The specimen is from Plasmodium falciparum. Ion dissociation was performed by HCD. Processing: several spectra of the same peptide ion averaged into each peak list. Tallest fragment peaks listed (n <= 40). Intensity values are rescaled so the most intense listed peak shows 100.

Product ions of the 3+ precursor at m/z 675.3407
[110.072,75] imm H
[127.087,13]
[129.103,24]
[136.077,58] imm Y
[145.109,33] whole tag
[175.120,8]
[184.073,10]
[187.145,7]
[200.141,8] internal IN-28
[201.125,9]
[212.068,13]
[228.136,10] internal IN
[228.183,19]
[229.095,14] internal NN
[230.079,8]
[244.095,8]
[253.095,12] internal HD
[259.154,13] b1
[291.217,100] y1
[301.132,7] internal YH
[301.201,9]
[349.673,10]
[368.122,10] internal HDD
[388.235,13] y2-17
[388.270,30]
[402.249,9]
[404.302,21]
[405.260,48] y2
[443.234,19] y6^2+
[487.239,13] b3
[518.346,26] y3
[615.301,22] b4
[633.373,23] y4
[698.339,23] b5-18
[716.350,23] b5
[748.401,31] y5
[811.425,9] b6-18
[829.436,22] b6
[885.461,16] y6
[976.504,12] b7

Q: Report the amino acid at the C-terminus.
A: Residue: lysine (K).

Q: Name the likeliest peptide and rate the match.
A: (itraq4)-NNNQTLFYHDDINK(itraq4)
Chance of being right: 99%